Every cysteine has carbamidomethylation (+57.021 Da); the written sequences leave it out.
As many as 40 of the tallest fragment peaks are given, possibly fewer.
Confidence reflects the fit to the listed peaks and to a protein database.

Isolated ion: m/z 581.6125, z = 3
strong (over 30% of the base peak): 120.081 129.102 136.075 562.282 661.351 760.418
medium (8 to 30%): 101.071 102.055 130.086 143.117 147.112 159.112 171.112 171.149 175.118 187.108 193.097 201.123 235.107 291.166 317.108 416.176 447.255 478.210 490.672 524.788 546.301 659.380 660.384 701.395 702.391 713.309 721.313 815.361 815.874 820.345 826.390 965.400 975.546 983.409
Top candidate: FDKEQDGYVVDSNVK
Probability: 90%
PTMs: none
Chemical formula: C76H115N19O28
Precursor mass error: -0.1 ppm
Taxon: Marchantia polymorpha
Order taken from the database: F1-G7, S12-V14
Matched peaks: Imm-Q (101.071), Imm-E (102.055), Imm-F (120.081), y1-H2O (129.102), y1-NH3 (130.086), Imm-Y (136.075), y1 (147.112), a2 (235.107), internal DSN (317.108), internal VDSN (416.176), y4 (447.255), y5 (562.282), y6 (661.351), y7 (760.418), b7 (820.345), b8-H2O (965.400), b8 (983.409)

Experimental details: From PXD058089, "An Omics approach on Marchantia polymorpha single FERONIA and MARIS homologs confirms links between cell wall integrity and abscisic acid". The sample analysed here came from Marchantia polymorpha. Sample details: run type: fraction series; material: thallus with rhizoids; pooled conditions: Tak-1, Tak-2, Mpfer-1, Mpmri-1; extract: strong cation exchange fractionation; fraction: SCX fraction 6. Proteins were cut into peptides with trypsin. Instrument: Q Exactive Plus (fragmentation by HCD).